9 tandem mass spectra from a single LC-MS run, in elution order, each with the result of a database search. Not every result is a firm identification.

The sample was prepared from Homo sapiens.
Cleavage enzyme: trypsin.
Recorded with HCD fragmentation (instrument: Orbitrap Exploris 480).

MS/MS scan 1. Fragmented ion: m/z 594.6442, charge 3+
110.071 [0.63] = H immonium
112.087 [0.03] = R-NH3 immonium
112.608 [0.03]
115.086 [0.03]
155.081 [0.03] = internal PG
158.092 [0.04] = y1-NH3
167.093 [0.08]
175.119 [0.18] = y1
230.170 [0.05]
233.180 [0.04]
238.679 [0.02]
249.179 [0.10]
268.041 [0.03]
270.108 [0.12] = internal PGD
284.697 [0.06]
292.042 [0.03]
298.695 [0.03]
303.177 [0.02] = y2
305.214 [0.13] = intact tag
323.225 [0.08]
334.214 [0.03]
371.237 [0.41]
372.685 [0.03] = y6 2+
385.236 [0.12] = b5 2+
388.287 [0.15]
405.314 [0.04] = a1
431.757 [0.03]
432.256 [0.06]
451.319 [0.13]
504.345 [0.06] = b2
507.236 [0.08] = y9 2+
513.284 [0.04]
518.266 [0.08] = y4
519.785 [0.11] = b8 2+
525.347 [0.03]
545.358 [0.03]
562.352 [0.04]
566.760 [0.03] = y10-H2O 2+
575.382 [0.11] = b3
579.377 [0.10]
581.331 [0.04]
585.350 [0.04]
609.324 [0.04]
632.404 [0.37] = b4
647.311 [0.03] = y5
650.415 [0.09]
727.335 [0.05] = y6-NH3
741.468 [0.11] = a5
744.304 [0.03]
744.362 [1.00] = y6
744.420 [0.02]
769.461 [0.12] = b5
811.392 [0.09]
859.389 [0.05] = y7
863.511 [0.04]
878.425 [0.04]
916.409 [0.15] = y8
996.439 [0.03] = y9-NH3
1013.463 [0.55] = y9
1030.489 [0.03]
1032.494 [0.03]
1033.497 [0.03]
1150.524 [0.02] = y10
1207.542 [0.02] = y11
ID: K[TMTpro]AAGHPGDPESQQR
Match confidence: 60%
Alternatives: [TMTpro]-KAAGHPGDPESQQR 40%
Protein: Talin-1 (TLN1, Q9Y490)
Position in protein: 1171-1184
Taxon: Homo sapiens

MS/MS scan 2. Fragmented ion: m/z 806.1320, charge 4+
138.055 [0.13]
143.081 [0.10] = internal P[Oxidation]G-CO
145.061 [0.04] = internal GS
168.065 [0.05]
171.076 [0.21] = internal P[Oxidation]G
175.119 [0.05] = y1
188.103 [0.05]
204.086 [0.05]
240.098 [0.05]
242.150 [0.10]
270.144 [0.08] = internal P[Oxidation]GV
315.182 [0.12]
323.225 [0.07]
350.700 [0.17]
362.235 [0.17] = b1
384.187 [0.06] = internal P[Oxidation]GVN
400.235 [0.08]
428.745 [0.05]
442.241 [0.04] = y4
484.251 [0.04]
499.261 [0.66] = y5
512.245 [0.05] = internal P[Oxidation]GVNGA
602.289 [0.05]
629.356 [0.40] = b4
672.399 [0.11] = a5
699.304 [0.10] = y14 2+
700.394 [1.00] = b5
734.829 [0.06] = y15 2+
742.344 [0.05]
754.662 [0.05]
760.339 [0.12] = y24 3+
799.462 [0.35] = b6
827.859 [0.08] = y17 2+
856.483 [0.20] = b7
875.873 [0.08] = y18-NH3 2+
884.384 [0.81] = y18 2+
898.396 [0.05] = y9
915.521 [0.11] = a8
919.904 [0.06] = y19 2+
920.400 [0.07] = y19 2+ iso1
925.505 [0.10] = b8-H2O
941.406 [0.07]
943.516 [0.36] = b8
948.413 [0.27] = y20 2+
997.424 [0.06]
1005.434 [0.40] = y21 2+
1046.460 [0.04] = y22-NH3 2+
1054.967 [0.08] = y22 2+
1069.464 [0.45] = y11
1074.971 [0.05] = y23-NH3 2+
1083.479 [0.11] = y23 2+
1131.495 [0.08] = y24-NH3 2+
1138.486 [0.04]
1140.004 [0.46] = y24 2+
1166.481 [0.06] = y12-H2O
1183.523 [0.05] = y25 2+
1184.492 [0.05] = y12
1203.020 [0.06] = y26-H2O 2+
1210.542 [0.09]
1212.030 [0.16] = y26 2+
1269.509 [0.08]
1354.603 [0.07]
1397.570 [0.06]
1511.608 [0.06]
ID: [TMTpro]-GPP[Oxidation]GAVGSP[Oxidation]GVNGAP[Oxidation]GEAGRDGNP[Oxidation]GNDGPP[Oxidation]GR
Match confidence: 65%
Alternatives: other 35%

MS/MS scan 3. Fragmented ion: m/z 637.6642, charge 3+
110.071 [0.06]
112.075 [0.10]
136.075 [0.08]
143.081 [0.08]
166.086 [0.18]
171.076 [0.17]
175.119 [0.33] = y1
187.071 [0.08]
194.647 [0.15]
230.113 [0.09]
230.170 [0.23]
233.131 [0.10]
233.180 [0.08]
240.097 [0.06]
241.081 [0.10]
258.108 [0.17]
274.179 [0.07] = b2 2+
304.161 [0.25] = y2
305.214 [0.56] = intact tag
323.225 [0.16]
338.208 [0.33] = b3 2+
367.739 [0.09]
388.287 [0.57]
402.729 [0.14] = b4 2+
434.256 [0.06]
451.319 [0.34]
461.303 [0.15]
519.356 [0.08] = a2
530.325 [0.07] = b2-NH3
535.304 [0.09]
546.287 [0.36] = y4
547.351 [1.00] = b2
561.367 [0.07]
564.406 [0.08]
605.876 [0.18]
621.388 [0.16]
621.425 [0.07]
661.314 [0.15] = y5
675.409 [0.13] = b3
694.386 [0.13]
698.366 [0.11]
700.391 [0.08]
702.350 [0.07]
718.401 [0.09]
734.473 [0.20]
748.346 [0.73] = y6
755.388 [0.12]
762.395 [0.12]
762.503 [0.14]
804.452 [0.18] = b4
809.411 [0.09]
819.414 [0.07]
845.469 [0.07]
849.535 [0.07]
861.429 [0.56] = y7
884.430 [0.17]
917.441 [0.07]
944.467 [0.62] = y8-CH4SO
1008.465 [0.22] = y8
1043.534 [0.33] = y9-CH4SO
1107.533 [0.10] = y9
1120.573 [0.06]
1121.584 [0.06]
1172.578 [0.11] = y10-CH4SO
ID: NK[TMTpro]QEVM[Oxidation]ISDLEER
Match confidence: 99%
PTMs: a TMTpro tag on K2 and oxidation on M6
Elemental formula: C73[13C]7H136N20[15N]2O29S
Protein: Myosin-10 (MYH10, P35580)
Position in protein: 1030-1042
Taxon: Homo sapiens

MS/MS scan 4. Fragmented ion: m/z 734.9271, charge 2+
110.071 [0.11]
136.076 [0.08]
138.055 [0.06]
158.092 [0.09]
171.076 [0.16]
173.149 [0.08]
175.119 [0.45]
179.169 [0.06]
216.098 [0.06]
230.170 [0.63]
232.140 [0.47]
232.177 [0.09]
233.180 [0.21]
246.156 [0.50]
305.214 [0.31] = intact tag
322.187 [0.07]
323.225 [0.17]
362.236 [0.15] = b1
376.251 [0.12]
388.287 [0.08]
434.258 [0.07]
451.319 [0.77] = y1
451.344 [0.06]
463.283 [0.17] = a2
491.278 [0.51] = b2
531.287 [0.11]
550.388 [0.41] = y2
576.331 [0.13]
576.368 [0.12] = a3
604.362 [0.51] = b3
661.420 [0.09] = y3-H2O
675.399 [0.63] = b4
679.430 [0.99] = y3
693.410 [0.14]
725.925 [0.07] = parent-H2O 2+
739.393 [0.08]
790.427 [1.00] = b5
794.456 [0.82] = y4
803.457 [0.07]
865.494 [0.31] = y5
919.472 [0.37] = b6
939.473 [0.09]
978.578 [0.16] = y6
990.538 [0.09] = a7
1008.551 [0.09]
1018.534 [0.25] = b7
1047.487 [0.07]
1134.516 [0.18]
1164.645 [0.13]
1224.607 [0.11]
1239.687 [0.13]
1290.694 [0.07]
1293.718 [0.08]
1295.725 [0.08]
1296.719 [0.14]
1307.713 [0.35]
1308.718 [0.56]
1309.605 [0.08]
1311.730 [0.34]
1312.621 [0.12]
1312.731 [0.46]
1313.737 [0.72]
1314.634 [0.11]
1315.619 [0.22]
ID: [TMTpro]-GELAN[Deamidated]EVK[TMTpro]
Match confidence: 99%
PTMs: a TMTpro tag on the N-terminus, deamidation on N5 and a TMTpro tag on K8
Elemental formula: C52[13C]14H111N11[15N]4O21
Protein: Myosin-9 (MYH9, P35579)
Position in protein: 1227-1234
Taxon: Homo sapiens

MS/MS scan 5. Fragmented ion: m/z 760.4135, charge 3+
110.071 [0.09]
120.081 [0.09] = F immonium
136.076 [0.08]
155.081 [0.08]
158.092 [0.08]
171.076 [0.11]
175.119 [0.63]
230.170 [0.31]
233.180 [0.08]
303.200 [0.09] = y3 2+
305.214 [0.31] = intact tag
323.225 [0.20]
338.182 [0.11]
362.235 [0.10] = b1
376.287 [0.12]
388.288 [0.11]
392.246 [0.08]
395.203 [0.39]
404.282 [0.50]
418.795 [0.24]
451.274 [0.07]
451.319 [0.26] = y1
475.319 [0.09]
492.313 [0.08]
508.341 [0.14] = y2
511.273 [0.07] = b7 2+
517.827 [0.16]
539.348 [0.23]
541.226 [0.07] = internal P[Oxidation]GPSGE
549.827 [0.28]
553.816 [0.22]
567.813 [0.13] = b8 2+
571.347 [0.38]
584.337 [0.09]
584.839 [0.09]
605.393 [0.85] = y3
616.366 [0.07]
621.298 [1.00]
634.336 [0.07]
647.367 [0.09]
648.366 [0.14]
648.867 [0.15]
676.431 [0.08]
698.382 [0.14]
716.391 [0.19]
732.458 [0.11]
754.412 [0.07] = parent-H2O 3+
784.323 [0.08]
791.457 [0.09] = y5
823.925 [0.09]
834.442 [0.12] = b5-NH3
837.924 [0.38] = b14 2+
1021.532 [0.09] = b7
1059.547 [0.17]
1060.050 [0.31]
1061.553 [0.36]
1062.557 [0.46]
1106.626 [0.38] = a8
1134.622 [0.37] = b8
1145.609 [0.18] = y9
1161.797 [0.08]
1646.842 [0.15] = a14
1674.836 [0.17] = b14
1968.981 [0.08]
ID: [TMTpro]-GERGFP[Oxidation]GLP[Oxidation]GPSGEPGK[TMTpro]
Match confidence: 70%
Alternatives: other 30%

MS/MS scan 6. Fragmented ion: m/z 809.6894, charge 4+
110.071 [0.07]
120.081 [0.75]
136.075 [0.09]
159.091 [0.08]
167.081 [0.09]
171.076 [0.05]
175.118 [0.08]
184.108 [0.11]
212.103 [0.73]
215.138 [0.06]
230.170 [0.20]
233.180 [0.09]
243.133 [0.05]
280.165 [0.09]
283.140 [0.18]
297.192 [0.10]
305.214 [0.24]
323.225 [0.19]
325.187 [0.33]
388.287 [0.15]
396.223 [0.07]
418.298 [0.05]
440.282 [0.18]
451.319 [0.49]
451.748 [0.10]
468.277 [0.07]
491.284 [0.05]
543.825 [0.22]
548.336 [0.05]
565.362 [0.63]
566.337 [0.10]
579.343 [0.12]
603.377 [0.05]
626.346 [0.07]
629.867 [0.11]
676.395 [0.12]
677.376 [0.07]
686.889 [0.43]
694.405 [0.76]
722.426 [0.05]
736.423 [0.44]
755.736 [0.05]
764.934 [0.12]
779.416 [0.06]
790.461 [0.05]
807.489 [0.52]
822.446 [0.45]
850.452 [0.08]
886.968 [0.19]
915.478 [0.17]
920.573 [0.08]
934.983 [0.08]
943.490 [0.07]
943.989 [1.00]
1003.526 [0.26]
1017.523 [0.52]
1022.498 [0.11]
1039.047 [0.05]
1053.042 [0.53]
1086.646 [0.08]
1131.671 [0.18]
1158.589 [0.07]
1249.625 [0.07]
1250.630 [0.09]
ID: no confident match

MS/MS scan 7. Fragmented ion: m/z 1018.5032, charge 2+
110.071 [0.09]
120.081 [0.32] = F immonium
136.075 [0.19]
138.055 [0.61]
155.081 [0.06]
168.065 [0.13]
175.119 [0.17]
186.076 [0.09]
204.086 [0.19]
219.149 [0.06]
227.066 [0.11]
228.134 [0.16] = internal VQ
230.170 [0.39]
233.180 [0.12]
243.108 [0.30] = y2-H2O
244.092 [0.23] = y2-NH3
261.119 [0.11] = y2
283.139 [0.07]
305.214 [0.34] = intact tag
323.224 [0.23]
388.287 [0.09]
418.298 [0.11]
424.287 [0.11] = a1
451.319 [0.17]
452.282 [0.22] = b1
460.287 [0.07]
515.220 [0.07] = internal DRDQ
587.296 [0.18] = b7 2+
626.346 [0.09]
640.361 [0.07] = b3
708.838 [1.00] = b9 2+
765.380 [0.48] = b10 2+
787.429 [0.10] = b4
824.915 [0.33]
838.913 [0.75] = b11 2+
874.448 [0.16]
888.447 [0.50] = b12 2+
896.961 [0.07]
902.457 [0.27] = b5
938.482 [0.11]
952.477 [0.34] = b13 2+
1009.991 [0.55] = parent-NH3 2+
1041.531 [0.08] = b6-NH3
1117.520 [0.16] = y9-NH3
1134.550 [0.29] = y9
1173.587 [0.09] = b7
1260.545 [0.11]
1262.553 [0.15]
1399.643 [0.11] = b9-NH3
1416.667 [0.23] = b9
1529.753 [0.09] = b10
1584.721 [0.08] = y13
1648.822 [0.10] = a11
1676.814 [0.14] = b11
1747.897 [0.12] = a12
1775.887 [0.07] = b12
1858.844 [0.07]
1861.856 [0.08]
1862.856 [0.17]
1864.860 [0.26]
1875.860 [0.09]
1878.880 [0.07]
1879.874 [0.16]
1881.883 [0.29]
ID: [TMTpro]-FSTFDRDQDLFVQN
Match confidence: 99%
PTMs: a TMTpro tag on the N-terminus
Elemental formula: C85[13C]7H135N21[15N]2O29
Protein: Microfibril-associated glycoprotein 4 (MFAP4, P55083)
Position in protein: 185-198
Taxon: Homo sapiens

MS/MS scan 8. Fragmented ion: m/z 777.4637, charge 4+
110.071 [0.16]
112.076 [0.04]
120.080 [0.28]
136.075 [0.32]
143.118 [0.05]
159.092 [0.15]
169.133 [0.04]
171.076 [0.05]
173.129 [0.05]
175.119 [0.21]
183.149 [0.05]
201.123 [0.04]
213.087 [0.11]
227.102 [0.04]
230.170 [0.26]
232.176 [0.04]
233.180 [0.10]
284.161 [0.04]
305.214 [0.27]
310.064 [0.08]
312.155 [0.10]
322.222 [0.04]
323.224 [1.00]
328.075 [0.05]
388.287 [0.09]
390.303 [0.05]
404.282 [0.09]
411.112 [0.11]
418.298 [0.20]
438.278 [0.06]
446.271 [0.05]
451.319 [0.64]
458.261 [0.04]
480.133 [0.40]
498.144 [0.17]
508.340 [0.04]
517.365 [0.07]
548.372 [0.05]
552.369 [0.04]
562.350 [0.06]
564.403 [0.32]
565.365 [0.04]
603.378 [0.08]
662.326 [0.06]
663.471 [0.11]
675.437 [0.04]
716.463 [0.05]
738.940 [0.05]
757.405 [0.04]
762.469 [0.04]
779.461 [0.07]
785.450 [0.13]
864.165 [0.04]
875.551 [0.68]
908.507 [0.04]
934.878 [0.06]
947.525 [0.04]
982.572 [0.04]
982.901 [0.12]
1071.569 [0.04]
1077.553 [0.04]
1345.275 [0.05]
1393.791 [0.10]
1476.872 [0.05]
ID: unknown

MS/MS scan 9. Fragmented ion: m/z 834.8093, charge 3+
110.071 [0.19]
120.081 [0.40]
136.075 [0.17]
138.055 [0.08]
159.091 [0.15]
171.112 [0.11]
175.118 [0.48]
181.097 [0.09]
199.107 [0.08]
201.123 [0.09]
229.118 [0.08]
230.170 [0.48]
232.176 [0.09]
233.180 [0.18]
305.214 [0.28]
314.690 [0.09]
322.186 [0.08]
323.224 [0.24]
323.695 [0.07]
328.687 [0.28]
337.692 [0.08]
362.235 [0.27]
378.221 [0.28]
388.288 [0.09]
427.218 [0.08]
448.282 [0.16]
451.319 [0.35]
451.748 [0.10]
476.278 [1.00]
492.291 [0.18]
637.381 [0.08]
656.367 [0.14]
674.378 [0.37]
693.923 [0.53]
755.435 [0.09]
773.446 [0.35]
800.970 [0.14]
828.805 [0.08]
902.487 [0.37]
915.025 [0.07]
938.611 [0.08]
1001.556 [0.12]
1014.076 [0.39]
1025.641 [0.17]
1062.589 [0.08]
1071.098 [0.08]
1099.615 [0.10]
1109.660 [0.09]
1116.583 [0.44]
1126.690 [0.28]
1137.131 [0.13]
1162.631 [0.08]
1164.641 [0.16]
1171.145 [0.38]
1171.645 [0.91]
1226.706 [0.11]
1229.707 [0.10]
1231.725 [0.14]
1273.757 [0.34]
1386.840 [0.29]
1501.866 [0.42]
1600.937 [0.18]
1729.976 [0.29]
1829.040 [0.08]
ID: none found